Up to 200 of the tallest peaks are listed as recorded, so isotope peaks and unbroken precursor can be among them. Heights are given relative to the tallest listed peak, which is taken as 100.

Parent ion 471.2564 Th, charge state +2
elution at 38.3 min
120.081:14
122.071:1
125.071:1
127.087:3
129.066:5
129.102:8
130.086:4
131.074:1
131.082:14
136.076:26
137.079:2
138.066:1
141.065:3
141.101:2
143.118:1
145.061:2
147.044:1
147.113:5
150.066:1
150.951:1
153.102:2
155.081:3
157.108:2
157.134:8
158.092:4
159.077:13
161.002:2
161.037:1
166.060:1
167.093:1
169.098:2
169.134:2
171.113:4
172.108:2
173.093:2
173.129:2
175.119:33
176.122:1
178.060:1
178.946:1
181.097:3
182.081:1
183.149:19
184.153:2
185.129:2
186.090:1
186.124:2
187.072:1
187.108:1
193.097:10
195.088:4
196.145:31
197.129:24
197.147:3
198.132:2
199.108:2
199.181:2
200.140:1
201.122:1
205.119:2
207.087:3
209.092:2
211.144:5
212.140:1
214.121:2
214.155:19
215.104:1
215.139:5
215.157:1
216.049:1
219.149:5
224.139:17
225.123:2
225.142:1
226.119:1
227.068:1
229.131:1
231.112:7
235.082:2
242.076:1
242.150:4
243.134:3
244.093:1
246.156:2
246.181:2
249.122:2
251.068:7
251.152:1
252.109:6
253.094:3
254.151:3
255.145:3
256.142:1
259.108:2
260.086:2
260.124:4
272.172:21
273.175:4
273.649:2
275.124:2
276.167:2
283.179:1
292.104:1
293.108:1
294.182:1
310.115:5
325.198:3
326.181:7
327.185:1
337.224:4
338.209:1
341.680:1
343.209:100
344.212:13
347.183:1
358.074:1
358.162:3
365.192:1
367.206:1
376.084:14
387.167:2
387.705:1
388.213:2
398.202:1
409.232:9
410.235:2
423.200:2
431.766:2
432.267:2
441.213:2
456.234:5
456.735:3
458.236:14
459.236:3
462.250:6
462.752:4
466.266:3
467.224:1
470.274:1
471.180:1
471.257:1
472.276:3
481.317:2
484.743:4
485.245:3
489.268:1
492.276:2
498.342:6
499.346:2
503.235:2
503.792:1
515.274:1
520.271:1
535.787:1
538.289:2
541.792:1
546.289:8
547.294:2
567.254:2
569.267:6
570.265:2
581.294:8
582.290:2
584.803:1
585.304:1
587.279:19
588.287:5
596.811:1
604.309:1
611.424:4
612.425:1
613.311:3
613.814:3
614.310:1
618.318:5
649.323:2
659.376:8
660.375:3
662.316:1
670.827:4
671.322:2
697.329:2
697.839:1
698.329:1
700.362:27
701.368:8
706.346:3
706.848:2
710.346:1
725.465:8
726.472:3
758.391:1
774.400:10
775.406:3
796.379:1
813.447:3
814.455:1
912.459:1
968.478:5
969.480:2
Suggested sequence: QLLEDPAR [almost certain]
Theoretical neutral mass: 940.4978 Da
Cleavages seen: 7 of 7
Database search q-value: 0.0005
Residues whose order the peaks leave open: none
Interpreted peaks:
- 157.108: y1-H2O
- 158.092: y1-NH3
- 175.119: y1
- 176.122: y1 isotope
- 214.155: a2
- 215.157: a2 isotope
- 224.139: b2-H2O
- 225.123: b2-NH3
- 225.142: b2-H2O isotope
- 229.131: y2-NH3
- 242.150: b2
- 246.156: y2
- 325.198: y3-H2O
- 326.181: y3-NH3
- 327.185: y3-NH3 isotope
- 337.224: b3-H2O
- 338.209: b3-NH3
- 341.680: y6-H2O^2+
- 343.209: y3
- 344.212: y3 isotope
- 358.162: internal LED
- 441.213: y4-NH3
- 458.236: y4
- 459.236: y4 isotope
- 462.250: precursor-H2O^2+
- 462.752: precursor-H2O^2+ isotope
- 466.266: b4-H2O
- 471.257: precursor^2+
- 569.267: y5-H2O
- 570.265: y5-H2O isotope
- 581.294: b5-H2O
- 587.279: y5
- 588.287: y5 isotope
- 700.362: y6
- 701.368: y6 isotope
- 813.447: y7
- 814.455: y7 isotope

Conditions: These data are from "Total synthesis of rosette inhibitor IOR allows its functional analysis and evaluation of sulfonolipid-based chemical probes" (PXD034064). The protease here was trypsin.